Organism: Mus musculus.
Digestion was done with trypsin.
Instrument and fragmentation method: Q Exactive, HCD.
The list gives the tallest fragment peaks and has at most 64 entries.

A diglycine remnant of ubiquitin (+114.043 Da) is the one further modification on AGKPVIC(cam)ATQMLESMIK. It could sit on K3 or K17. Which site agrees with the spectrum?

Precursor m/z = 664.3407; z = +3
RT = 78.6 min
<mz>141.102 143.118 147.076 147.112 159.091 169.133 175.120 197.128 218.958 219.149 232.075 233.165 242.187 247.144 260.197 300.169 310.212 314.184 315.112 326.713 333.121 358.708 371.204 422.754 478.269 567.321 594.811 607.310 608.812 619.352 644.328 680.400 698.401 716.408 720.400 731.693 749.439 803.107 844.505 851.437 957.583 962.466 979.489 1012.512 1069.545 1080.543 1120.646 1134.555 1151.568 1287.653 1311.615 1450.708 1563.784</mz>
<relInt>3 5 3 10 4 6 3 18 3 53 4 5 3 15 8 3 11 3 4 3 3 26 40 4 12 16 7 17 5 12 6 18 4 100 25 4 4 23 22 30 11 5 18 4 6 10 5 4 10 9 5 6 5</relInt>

AGK(gg)PVIC(cam)ATQMLESMIK, modified at K3. Ion evidence (b3+ at 371.204, y6+ at 720.400 and y7+ at 851.437) fits K3, not K17.

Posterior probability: 0.99
Peak labels: y1+ at 147.112; y2-H2O+ at 242.187; y2+ at 260.197; int(PVI) at 310.212; int(C(cam)AT-H2O) at 315.112; int(C(cam)AT) at 333.121; b3+ at 371.204; y4+ at 478.269; b5+ at 567.321; y5+ at 607.310; b6+ at 680.400; y6+ at 720.400; y7+ at 851.437; y8-NH3+ at 962.466; y8+ at 979.489; b9+ at 1012.512; y9+ at 1080.543; y10-NH3+ at 1134.555; y10+ at 1151.568; y11+ at 1311.615